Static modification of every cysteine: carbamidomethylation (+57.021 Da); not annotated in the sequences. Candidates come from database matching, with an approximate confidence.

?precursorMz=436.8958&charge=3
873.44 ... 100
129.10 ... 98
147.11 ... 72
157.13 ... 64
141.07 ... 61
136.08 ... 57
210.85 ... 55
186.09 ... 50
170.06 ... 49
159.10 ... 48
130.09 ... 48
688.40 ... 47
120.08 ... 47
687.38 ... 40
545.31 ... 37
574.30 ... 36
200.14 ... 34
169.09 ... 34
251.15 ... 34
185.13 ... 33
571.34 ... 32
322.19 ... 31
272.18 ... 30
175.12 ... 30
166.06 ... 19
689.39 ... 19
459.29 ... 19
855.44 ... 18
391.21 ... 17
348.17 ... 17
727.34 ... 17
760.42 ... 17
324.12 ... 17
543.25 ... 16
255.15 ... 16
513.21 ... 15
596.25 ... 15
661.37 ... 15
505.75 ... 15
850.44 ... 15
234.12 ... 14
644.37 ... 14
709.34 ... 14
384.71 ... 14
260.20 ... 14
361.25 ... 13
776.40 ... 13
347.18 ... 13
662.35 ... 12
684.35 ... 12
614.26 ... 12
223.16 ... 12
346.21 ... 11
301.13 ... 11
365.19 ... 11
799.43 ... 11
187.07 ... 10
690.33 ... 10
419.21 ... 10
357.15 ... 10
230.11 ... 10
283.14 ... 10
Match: ANIHPDYHTIK [firm]
Chemical formula: C59H89N17O17; Theoretical neutral mass: 1307.6622 Da; Intensity explained: 35%; Bonds covered: 8 of 10; Source protein: Large ribosomal subunit protein bL31 (rpmE, Q57BG4); Location: 3-13; Organism: Brucella abortus; Order not shown by the fragments: A1-N2, Y7-H8
Annotated peaks: 873.44 y7+, 129.10 y1-H2O+, 147.11 y1+, 136.08 imm(Y), 186.09 b2+, 130.09 y1-NH3+, 322.19 y5-H2O++, 855.44 y7-H2O+, 727.34 internal PDYHTI, 513.21 internal HPDY, 661.37 y5+, 505.75 y8++, 260.20 y2+, 361.25 y3+, 776.40 y6+, 614.26 internal PDYHT, 365.19 internal NIH

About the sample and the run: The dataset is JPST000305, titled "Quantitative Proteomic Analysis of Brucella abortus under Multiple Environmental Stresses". Sample: Brucella abortus. Conditions of this sample: strain: 104-M; material: cells. The digest was prepared with trypsin. Analysis was carried out on Q Exactive.